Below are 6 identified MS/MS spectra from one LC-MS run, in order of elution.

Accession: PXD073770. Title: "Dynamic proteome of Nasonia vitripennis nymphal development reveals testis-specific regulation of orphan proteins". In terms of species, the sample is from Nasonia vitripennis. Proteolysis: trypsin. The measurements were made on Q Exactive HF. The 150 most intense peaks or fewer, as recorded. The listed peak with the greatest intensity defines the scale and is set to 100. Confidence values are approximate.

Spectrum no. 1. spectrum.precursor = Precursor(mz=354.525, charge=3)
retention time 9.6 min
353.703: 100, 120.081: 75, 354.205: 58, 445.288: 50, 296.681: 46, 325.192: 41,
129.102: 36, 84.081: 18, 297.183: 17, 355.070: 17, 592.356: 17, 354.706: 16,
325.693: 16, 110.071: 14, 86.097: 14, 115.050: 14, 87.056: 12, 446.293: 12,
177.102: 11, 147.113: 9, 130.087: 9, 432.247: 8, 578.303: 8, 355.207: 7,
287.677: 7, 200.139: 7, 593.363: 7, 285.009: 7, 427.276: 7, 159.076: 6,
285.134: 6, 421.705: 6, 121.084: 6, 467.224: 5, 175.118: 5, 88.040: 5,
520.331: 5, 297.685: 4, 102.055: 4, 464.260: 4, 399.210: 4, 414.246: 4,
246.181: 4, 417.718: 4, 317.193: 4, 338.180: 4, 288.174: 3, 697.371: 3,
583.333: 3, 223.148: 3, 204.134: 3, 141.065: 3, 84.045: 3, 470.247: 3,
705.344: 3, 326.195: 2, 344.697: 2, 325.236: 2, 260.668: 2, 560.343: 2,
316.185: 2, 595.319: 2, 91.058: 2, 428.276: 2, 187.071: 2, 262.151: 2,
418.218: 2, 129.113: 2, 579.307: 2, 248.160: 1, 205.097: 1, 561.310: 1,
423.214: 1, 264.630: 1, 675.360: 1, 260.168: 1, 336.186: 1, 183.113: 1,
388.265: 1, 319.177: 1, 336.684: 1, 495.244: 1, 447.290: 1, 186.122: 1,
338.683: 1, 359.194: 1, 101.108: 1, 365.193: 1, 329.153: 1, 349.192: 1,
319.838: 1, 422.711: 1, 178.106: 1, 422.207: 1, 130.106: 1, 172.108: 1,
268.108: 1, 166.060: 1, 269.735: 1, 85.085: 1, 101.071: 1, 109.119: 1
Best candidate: NIHNIAHSR 0.90
Mods: none; Molecular formula: C44H72N18O13; Measured neutral mass: 1060.553 Da
What each peak is: 110.07 immonium H | 86.10 immonium L/I | 87.06 a1 | 200.14 a2 | 175.12 y1 | 399.21 y3 | 417.72 y7 2+ | 697.37 y6 | 583.33 y5 | 470.25 y4 | 262.15 y2 | 418.22 y7 2+ 13C | 129.11 immonium R | 365.19 b3 | 349.19 y6 2+

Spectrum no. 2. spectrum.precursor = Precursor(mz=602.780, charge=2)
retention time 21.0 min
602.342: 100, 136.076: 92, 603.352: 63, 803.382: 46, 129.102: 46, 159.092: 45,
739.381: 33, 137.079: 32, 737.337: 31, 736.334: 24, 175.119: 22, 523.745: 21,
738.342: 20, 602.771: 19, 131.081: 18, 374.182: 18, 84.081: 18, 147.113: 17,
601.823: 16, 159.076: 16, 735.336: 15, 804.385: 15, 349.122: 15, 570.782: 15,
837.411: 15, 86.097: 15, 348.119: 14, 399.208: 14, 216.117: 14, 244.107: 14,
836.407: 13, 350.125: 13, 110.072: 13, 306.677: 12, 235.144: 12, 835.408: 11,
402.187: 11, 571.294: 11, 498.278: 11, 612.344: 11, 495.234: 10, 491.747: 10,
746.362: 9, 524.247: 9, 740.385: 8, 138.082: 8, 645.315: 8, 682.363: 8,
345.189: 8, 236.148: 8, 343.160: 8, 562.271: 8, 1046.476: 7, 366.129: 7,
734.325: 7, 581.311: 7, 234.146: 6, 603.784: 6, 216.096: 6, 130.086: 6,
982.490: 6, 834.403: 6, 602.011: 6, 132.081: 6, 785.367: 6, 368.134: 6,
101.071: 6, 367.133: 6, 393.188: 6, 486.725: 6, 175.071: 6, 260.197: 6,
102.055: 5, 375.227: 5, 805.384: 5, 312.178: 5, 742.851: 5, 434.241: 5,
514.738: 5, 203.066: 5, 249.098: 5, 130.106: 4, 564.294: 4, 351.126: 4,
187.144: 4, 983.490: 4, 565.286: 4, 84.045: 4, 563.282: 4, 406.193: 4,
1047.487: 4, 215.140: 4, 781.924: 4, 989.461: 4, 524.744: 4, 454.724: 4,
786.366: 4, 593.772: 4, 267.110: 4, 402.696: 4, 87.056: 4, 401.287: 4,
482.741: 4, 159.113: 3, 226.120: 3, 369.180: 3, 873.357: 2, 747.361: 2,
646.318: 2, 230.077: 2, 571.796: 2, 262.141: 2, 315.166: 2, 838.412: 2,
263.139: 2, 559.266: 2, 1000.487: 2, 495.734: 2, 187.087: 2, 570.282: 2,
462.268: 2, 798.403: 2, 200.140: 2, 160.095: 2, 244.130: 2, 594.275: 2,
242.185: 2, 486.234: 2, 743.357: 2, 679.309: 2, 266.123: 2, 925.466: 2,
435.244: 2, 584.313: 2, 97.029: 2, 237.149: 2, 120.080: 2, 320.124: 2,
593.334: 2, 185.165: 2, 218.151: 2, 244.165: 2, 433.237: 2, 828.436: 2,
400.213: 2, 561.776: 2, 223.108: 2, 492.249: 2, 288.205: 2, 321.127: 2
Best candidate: SAGWGTM[Oxidation]VSHR 0.99
Mods: oxidation on M7; Molecular formula: C50H77N17O16S; Measured neutral mass: 1203.545 Da
What each peak is: 803.38 y7 | 159.09 immonium W | 739.38 y7-CH4SO | 175.12 y1 | 523.75 y9 2+ | 131.08 a2 | 159.08 b2 | 804.39 y7 13C | 570.78 precursor-CH4SO 2+ | 399.21 y3 | 110.07 immonium H | 498.28 y4 | 495.23 y8 2+ | 491.75 y9-CH4SO 2+ | 746.36 y6 | 524.25 y9 2+ 13C | 740.39 y7-CH4SO 13C | 645.32 y5 | 682.36 y6-CH4SO | 1046.48 y9 | 581.31 y5-CH4SO | 216.10 b3 | 982.49 y9-CH4SO | 785.37 y7-H2O | 393.19 y7-H2O 2+ | 486.73 y8-NH3 2+ | 805.38 y7 13C2 | 312.18 y2 | 514.74 y9-H2O 2+ | 983.49 y9-CH4SO 13C | 1047.49 y9 13C | 989.46 y8 | 524.74 y9 2+ 13C2 | 786.37 y7-H2O 13C | 593.77 precursor-H2O 2+ | 747.36 y6 13C | 646.32 y5 13C | 559.27 y10 2+ | 495.73 y8 2+ 13C | 160.10 immonium W 13C | 594.28 precursor-H2O 2+ 13C | 925.47 y8-CH4SO | 400.21 y3 13C | 492.25 y9-CH4SO 2+ 13C

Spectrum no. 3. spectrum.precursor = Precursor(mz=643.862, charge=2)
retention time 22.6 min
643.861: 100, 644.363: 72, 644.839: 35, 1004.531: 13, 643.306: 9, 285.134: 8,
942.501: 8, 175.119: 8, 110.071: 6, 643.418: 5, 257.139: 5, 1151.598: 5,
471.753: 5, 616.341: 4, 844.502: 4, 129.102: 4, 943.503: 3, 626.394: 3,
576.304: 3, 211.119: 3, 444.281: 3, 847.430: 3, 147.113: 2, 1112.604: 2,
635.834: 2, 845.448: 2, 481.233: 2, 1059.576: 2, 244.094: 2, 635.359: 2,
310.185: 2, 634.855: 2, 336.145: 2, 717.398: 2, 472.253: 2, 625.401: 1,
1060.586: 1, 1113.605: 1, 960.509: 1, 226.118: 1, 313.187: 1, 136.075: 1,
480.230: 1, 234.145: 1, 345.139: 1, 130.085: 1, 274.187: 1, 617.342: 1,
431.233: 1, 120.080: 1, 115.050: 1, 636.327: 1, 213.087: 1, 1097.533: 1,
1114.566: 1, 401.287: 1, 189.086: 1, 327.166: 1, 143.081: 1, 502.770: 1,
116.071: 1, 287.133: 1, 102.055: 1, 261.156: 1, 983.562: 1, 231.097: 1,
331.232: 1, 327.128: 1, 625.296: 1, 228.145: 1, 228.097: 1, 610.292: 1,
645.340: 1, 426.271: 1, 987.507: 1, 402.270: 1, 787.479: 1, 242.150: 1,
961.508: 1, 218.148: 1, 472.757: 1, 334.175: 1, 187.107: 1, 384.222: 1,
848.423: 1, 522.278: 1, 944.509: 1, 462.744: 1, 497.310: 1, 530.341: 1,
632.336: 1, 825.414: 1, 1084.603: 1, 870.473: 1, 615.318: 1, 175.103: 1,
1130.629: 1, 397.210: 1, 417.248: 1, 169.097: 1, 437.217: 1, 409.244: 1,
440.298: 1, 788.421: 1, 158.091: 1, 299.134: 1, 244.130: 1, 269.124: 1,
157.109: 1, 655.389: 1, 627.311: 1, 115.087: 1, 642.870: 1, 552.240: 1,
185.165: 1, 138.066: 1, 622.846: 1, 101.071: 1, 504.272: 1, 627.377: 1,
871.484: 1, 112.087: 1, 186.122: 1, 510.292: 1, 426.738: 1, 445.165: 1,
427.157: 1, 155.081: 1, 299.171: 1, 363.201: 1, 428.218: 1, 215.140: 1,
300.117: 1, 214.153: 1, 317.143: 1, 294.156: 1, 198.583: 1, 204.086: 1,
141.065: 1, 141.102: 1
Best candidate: ARVISQQSLER 0.99
Mods: none; Molecular formula: C53H95N19O18; Measured neutral mass: 1285.709 Da
What each peak is: 643.86 precursor 2+ | 644.36 precursor 2+ 13C | 942.50 y8-H2O | 175.12 y1 | 471.75 y8-H2O 2+ | 943.50 y8-H2O 13C | 211.12 b2-NH3 | 847.43 y7 | 1112.60 b10 | 1059.58 y9 | 635.36 precursor-H2O 2+ 13C | 310.19 b3-NH3 | 634.86 precursor-H2O 2+ | 472.25 y8-H2O 2+ 13C | 1060.59 y9 13C | 1113.61 b10 13C | 960.51 y8 | 287.13 y2-NH3 | 102.06 immonium E | 983.56 b9 | 228.15 b2 | 961.51 y8 13C | 472.76 y8-H2O 2+ 13C2 | 944.51 y8-H2O 13C2 | 632.34 y5 | 1084.60 a10 | 870.47 b8 | 417.25 y3 | 440.30 b4 | 158.09 y1-NH3 | 157.11 y1-H2O | 655.39 b6 | 101.07 immonium Q | 504.27 y4 | 871.48 b8 13C | 112.09 immonium R-NH3 | 426.74 b8-H2O 2+
Likely also present: GGETPGATPGVSTR (2+, m/z 643.82): 115.05 b2 | 244.09 b3 | 345.14 b4 | 363.20 y3 | 616.34 y6 | 788.42 y8 | 845.45 y9

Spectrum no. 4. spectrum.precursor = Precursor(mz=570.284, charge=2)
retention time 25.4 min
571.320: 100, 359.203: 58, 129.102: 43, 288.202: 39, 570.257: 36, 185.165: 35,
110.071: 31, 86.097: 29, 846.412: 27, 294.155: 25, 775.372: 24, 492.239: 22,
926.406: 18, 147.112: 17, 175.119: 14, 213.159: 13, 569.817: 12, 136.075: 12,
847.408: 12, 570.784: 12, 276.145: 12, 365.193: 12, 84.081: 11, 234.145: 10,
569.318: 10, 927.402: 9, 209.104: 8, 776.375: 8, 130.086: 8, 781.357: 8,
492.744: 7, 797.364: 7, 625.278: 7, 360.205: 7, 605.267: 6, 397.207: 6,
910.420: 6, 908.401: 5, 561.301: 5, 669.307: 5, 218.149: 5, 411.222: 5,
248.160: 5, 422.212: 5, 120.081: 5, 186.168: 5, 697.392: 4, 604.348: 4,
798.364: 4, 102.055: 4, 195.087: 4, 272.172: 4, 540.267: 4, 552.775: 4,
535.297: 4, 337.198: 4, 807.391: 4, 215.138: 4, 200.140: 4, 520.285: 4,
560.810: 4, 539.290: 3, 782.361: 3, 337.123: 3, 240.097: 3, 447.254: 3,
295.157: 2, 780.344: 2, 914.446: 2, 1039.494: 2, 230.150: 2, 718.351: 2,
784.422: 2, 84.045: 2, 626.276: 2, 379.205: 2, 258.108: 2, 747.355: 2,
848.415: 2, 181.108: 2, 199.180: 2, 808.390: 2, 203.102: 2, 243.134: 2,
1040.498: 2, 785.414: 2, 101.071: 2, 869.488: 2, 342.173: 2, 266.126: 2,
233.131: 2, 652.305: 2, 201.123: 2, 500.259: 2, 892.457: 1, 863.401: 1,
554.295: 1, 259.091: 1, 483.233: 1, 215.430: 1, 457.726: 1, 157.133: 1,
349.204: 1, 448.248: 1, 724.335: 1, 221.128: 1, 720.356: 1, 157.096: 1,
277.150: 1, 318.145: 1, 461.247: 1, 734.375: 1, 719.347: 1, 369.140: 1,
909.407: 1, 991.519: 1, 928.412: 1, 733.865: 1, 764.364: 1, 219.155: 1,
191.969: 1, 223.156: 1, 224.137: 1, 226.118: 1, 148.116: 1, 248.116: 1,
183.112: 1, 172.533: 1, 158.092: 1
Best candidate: GVHAGIMDPSR 0.99
Mods: none; Molecular formula: C47H78N16O15S; Measured neutral mass: 1138.553 Da
What each peak is: 359.20 y3 | 129.10 a2 | 110.07 immonium H | 86.10 immonium L/I | 846.41 y8 | 294.16 b3 | 775.37 y7 | 492.24 y9 2+ | 175.12 y1 | 847.41 y8 13C | 276.15 b3-H2O | 365.19 b4 | 209.10 internal HA | 776.38 y7 13C | 781.36 b8 | 492.74 y9 2+ 13C | 360.21 y3 13C | 605.27 y5 | 422.21 b5 | 535.30 b6 | 337.20 a4 | 782.36 b8 13C | 295.16 b3 13C | 718.35 y6 | 379.21 internal HAGI | 848.42 y8 13C2 | 181.11 internal HA-CO | 342.17 y3-NH3 | 266.13 internal HAG | 483.23 b10 2+ | 157.10 b2 | 277.15 b3-H2O 13C | 158.09 y1-NH3

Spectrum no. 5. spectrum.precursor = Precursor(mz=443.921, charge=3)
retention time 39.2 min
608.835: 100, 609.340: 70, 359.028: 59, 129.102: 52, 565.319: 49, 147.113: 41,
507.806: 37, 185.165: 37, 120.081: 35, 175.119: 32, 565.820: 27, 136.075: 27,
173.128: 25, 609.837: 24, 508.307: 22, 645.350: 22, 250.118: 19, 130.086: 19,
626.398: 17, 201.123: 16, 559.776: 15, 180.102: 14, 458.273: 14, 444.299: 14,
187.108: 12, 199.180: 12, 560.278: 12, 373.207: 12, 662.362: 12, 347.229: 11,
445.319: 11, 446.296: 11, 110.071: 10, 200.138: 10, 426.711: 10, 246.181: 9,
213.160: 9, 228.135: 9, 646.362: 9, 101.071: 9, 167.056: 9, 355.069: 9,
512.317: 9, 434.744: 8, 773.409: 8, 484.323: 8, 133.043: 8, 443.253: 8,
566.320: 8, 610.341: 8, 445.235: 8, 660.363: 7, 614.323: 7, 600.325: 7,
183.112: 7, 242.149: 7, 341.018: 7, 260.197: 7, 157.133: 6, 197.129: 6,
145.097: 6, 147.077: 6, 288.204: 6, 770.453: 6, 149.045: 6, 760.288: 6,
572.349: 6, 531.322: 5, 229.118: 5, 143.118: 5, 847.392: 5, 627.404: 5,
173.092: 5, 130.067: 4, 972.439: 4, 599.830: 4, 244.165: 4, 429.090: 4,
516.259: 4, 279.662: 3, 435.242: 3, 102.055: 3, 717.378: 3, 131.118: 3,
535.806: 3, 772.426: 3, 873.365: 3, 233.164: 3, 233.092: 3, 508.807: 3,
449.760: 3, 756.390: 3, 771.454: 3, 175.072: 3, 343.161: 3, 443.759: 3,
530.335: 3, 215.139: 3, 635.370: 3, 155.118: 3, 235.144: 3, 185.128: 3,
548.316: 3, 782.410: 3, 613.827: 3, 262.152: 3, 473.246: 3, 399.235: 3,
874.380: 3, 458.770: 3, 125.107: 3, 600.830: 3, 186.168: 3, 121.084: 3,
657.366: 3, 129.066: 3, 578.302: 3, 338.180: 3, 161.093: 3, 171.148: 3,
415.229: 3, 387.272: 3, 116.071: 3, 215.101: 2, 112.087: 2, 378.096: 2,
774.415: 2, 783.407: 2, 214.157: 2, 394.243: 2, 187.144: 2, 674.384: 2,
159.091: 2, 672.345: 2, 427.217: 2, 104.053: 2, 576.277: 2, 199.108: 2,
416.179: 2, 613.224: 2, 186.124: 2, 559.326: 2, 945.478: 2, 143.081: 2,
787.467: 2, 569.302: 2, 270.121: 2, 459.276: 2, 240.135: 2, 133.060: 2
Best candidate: LSDVQIETLRR 0.99
Mods: none; Molecular formula: C56H100N18O19; Organism: Nasonia vitripennis; Measured neutral mass: 1328.741 Da
What each peak is: 608.84 y10 2+ | 609.34 y10 2+ 13C | 565.32 y9 2+ | 507.81 y8 2+ | 175.12 y1 | 565.82 y9 2+ 13C | 173.13 a2 | 609.84 y10 2+ 13C2 | 508.31 y8 2+ 13C | 201.12 b2 | 458.27 y7 2+ | 101.07 immonium Q | 566.32 y9 2+ 13C2 | 610.34 y10 2+ 13C3 | 600.33 y10-NH3 2+ | 183.11 b2-H2O | 770.45 y6-NH3 | 599.83 y10-H2O 2+ | 102.06 immonium E | 508.81 y8 2+ 13C2 | 449.76 y7-NH3 2+ | 771.45 y6-NH3 13C | 343.16 internal DVQ | 458.77 y7 2+ 13C | 600.83 y10-NH3 2+ 13C | 657.37 y5-NH3 | 112.09 immonium R-NH3 | 394.24 y6 2+ | 459.28 y7 2+ 13C2

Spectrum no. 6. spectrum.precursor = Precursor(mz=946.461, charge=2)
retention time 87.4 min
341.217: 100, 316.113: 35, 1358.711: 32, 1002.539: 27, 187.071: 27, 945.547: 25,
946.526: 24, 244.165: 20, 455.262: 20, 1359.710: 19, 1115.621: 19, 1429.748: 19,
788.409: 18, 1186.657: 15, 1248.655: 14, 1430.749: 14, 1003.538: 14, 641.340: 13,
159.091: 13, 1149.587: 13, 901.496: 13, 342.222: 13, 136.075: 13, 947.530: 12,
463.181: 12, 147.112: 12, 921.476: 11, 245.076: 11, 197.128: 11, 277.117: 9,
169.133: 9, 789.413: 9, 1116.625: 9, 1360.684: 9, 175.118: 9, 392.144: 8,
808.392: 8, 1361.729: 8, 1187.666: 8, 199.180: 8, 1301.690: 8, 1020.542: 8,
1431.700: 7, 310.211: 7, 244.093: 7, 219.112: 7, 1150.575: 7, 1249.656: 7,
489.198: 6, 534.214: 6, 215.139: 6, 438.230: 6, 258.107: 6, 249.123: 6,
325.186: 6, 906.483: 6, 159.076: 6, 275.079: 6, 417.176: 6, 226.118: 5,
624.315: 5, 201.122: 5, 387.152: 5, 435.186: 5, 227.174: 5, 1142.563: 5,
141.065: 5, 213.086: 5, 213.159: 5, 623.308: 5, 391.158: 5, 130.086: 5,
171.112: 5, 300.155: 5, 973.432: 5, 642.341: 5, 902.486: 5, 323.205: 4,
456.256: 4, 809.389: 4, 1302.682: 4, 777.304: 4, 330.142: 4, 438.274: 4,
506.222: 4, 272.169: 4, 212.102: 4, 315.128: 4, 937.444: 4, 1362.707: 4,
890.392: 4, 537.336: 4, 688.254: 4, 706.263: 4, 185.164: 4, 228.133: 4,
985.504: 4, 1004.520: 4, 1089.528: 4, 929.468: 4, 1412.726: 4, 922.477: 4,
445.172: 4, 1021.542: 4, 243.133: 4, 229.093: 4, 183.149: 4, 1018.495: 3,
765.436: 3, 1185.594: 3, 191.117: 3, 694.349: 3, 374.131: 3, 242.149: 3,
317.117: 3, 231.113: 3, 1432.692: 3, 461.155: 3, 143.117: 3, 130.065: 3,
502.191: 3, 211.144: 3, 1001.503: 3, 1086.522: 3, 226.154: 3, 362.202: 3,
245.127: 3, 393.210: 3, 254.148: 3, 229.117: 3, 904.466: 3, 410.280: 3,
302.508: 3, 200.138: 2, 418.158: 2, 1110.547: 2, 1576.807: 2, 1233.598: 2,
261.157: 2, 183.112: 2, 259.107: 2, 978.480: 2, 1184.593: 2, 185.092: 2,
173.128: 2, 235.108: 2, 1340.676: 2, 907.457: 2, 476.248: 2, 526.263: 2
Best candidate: ADEFAGDALTLFWNPPK 0.99
Mods: none; Molecular formula: C89H126N20O26; Measured neutral mass: 1890.907 Da
What each peak is: 341.22 y3 | 316.11 b3 | 1358.71 y12 | 1002.54 y8 | 187.07 b2 | 244.17 y2 | 455.26 y4 | 1359.71 y12 13C | 1115.62 y9 | 1429.75 y13 | 788.41 y6 | 1186.66 y10 | 1430.75 y13 13C | 1003.54 y8 13C | 641.34 y5 | 159.09 immonium W | 901.50 y7 | 342.22 y3 13C | 463.18 b4 | 147.11 y1 | 245.08 internal DE | 197.13 internal LT-H2O | 277.12 internal EF | 789.41 y6 13C | 1116.63 y9 13C | 392.14 internal DEF | 1187.67 y10 13C | 1301.69 y11 | 244.09 internal AGD | 219.11 internal FA | 534.21 b5 | 215.14 internal LT | 438.23 y4-NH3 | 249.12 internal EF-CO | 159.08 a2 | 624.32 y5-NH3 | 435.19 a4 | 391.16 internal FAGD | 130.09 y1-NH3 | 300.16 internal DAL | 973.43 b10-H2O | 642.34 y5 13C | 323.21 y3-H2O | 1302.68 y11 13C | 777.30 b8 | 506.22 a5 | 212.10 internal NP | 315.13 internal AGDA | 890.39 b9 | 688.25 b7-H2O | 706.26 b7 | 985.50 y8-NH3 | 1412.73 y13-NH3 | 445.17 b4-H2O | 191.12 internal FA-CO | 374.13 internal DEF-H2O | 317.12 b3 13C | 226.15 y2-H2O | 1576.81 y14 | 261.16 internal LF | 259.11 internal EF-H2O